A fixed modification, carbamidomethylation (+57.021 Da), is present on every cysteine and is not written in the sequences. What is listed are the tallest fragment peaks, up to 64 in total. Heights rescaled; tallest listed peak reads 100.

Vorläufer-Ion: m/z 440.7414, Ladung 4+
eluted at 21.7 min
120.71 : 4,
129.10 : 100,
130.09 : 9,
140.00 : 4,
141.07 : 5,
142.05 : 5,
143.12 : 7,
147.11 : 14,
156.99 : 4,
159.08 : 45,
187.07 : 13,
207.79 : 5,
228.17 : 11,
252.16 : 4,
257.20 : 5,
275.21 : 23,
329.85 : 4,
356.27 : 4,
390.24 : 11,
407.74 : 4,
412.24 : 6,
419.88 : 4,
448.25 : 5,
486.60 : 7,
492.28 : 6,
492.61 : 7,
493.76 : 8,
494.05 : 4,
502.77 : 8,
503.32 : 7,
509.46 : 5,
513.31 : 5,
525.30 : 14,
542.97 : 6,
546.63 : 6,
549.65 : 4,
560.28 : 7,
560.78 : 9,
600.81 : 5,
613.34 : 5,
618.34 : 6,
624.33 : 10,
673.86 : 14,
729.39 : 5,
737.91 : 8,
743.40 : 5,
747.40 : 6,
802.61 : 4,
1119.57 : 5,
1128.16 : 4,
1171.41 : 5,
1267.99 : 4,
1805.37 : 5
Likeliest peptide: DAVKVKDEKEDIDKK (confidence 0.99)
Modifications: none
Monoisotopic mass: 1758.9363 Da
Precursor mass error: +0.1 ppm
Protein: Chromodomain-helicase-DNA-binding protein Mi-2 homolog isoform X1 (LOC113504594, A0A7E5WPT3)
Position in protein: 1658-1672
Identified fragments: {"y1-H2O": 129.10, "a2": 159.08, "y2": 275.21, "y11^2": 673.86, "y13^3": 525.30, "y1": 147.11, "b2": 187.07, "y3": 390.24, "VK internal": 228.17, "y10^2": 624.33, "y9^2 M+1": 560.78, "y1-NH3": 130.09, "y8-H2O^2": 493.76, "y12^2": 737.91, "y8^2": 502.77, "y9^2": 560.28, "y4": 503.32, "y12^3 M+1": 492.61, "y6": 747.40, "y5": 618.34, "y12^3": 492.28, "b5": 513.31, "y9": 1119.57, "y2-H2O": 257.20, "y6-H2O": 729.39, "KVK internal": 356.27, "y4^2": 252.16, "b11^3": 419.88}

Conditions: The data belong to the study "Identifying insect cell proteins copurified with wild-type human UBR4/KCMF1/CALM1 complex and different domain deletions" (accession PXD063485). Biological source: Trichoplusia ni. Recorded for this sample: strain: High Five cells; material: purified recombinant human UBR4/KCMF1/CALM1 complex with copurified insect proteins; extract: HisTrap affinity and size-exclusion purification. The digest was prepared with Asp-N. Fragmentation was carried out by HCD, with Orbitrap Exploris 480 as the instrument.